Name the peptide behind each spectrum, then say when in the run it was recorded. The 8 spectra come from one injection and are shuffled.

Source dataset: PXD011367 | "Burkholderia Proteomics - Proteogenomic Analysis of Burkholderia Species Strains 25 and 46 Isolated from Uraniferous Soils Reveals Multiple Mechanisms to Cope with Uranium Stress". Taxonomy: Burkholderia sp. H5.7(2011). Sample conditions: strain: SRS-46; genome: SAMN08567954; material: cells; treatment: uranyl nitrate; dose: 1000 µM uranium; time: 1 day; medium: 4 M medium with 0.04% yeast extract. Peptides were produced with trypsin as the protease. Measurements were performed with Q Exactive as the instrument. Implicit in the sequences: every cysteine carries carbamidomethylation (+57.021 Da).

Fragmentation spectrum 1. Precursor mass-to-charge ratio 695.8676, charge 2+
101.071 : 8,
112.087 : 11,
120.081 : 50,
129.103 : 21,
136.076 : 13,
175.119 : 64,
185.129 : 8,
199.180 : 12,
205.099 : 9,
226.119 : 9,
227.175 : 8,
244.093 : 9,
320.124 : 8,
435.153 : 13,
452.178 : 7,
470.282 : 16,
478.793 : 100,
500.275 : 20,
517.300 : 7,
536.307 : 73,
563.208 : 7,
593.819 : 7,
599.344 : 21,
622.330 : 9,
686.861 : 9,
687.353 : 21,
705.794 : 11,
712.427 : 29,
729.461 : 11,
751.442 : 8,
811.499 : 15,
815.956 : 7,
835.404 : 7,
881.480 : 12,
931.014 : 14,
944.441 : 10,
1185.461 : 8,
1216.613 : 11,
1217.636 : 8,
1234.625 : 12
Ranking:
1. FGDDQVLVWRR (prob. 99%)
Matched peaks:
Imm-Q	101.071
Imm-R-NH3	112.087
Imm-F	120.081
y1	175.119
b2	205.099
DQ internal	244.093
b3	320.124
b4	435.153
y7-NH3^2+	470.282
y7^2+	478.793
y3-NH3	500.275
y3	517.300
y8^2+	536.307
b5	563.208
y9^2+	593.819
y4-NH3	599.344
y10^2+	622.330
p-H2O^2+	686.861
p-NH3^2+	687.353
y5-NH3	712.427
y5	729.461
y6-NH3	811.499
b10	1216.613
Retention time: 37.9 min

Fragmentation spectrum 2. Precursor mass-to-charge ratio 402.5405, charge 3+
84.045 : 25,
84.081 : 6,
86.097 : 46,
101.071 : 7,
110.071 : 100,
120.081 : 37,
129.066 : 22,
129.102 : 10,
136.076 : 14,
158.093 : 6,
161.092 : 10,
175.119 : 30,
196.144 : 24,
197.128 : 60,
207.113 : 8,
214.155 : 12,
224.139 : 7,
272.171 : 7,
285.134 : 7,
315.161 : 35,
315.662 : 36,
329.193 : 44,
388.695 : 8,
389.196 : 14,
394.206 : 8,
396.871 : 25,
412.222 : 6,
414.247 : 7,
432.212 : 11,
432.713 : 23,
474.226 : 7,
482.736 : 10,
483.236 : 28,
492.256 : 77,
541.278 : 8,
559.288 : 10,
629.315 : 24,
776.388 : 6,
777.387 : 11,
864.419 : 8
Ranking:
1. QITSFHYGPR (prob. 99%)
Matched peaks:
Imm-Q-NH3	84.045
Imm-L/I	86.097
a1	101.071
Imm-H	110.071
Imm-F	120.081
Imm-Y	136.076
y1-NH3	158.093
y1	175.119
a2	214.155
b2-H2O	224.139
y2	272.171
FH internal	285.134
y5^2+	315.161
y3	329.193
y6^2+	388.695
b4-H2O	412.222
y7^2+	432.212
y8-NH3^2+	474.226
y8^2+	482.736
y4	492.256
b5-H2O	559.288
y5	629.315
y6	776.388
Retention time: 29.3 min

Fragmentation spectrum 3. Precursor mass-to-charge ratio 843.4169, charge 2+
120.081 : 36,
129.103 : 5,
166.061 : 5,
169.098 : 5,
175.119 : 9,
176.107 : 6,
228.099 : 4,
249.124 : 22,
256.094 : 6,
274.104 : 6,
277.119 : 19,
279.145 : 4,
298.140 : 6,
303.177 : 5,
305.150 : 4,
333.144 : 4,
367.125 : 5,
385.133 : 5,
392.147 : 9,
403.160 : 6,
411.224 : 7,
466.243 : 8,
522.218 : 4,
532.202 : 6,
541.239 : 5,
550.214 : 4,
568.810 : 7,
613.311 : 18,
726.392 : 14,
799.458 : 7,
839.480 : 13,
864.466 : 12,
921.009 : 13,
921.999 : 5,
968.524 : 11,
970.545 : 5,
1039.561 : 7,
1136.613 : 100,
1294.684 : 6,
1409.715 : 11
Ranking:
1. FEDGTPAELIFYQR (prob. 99%)
Matched peaks:
Imm-F	120.081
PA internal	169.098
y1	175.119
a2	249.124
DGT-H2O internal	256.094
DGT internal	274.104
b2	277.119
PAE internal	298.140
y2	303.177
b3	392.147
PAEL internal	411.224
y3	466.243
a5	522.218
b5-H2O	532.202
b5	550.214
y9^2+	568.810
y4	613.311
y5	726.392
y6	839.480
y7	968.524
y8	1039.561
y9	1136.613
y11	1294.684
y12	1409.715
Retention time: 47.7 min

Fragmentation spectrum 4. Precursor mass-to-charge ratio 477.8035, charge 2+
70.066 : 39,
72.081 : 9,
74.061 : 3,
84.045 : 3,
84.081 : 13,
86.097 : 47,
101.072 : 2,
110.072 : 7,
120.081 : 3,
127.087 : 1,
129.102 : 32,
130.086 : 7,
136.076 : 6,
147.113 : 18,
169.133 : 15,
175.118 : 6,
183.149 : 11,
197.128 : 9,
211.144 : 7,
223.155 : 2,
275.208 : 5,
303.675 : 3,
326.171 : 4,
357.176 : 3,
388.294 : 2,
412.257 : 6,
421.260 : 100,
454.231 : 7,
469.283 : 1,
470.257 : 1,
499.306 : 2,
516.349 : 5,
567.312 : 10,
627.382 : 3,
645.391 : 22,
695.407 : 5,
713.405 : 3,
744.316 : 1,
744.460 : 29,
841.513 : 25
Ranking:
1. LPVEQLKK (prob. 99%)
Matched peaks:
Imm-P	70.066
Imm-V	72.081
Imm-E-H2O	84.045
Imm-K-NH3	84.081
Imm-L/I	86.097
Imm-Q	101.072
y1-H2O	129.102
y1-NH3	130.086
y1	147.113
PV-CO internal	169.133
a2	183.149
PV internal	197.128
b2	211.144
y2	275.208
PVE internal	326.171
VEQ internal	357.176
y3	388.294
y7-H2O^2+	412.257
y7^2+	421.260
PVEQ internal	454.231
VEQL internal	470.257
y4	516.349
b5	567.312
y5-H2O	627.382
y5	645.391
PVEQLK internal	695.407
y6	744.460
y7	841.513
Retention time: 23.9 min

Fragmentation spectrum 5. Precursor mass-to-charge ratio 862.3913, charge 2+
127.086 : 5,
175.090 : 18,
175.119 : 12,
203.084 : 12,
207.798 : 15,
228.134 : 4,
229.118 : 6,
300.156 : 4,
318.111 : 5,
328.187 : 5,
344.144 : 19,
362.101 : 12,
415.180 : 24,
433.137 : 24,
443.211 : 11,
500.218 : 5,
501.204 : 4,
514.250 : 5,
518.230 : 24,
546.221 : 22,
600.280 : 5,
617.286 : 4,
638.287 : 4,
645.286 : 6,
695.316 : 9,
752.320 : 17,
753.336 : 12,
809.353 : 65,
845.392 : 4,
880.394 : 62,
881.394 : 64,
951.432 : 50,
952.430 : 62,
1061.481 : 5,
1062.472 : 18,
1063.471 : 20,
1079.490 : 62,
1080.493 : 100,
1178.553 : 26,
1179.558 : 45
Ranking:
1. AMDDLVQAAGGGSTSGMR (prob. 99%)
Matched peaks:
a2	175.090
y1	175.119
b2	203.084
VQ internal	228.134
DL internal	229.118
b3	318.111
DLV internal	328.187
DDL internal	344.144
MDD internal	362.101
b4	433.137
DDLV internal	443.211
a5	518.230
b5	546.221
y6	638.287
b6	645.286
y7	695.316
y9	809.353
y10	880.394
y10 M+1	881.394
y11	951.432
y12-H2O	1061.481
y12-NH3	1062.472
y12-NH3 M+1	1063.471
y12	1079.490
y13	1178.553
Retention time: 37.0 min

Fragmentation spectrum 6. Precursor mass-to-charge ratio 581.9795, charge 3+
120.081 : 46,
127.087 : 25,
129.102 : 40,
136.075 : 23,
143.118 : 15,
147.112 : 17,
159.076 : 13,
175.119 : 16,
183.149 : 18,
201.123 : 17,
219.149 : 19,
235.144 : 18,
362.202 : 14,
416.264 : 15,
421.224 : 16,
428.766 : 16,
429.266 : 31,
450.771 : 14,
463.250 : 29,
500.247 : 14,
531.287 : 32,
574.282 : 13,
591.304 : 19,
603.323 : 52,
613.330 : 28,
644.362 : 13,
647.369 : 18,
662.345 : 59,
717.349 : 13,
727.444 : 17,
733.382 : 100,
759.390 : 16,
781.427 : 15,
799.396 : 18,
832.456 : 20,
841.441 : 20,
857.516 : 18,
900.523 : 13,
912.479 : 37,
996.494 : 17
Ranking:
1. NKQELIDAVAAQTGASK (prob. 99%)
Matched peaks:
y1-H2O	129.102
y1	147.112
TG internal	159.076
y4	362.202
b7^2+	421.224
y5	463.250
b4	500.247
y6-NH3	574.282
y6	591.304
b5	613.330
y7	662.345
y8	733.382
y9	832.456
b7	841.441
b8	912.479
Retention time: 35.1 min

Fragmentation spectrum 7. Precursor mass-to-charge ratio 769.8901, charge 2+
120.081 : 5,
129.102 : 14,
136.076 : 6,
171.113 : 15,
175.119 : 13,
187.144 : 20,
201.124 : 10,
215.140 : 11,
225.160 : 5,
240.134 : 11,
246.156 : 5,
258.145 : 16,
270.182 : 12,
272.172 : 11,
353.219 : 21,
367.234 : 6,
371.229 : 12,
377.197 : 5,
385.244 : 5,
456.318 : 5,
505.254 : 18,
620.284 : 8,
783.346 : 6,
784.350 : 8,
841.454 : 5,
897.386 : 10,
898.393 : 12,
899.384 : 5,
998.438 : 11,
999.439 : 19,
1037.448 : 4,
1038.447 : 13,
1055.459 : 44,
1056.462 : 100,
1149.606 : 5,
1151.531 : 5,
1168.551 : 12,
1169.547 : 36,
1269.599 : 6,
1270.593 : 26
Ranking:
1. LGVTLGTNYDQMAR (prob. 99%)
Matched peaks:
Imm-Y	136.076
b2	171.113
y1	175.119
TL-CO internal	187.144
VT internal	201.124
TL internal	215.140
GVT-H2O internal	240.134
y2	246.156
GVT internal	258.145
b3	270.182
b4-H2O	353.219
b4	371.229
y3	377.197
y4	505.254
y5	620.284
y6	783.346
y7	897.386
y8	998.438
y9-H2O	1037.448
y9	1055.459
y10	1168.551
y11	1269.599
Retention time: 38.6 min

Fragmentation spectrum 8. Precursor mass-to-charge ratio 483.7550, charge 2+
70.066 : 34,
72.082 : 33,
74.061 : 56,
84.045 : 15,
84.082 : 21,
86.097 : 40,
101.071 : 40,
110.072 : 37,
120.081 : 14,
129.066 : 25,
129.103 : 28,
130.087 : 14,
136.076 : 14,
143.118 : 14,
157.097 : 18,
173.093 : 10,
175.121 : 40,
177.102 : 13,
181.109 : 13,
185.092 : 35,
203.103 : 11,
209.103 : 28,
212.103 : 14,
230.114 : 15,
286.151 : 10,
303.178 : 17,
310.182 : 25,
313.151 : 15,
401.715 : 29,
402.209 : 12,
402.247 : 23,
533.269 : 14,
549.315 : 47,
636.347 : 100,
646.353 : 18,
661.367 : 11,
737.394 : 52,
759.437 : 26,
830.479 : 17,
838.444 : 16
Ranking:
1. GATTSFVQR (prob. 99%)
Matched peaks:
Imm-V	72.082
Imm-T	74.061
Imm-Q-NH3	84.045
a2	101.071
Imm-F	120.081
b2	129.066
AT internal	173.093
y1	175.121
TT-H2O internal	185.092
TT internal	203.103
b3-H2O	212.103
b3	230.114
y2-NH3	286.151
y2	303.178
b4-H2O	313.151
y3	402.247
y4	549.315
y5	636.347
y6	737.394
y7	838.444
Retention time: 24.2 min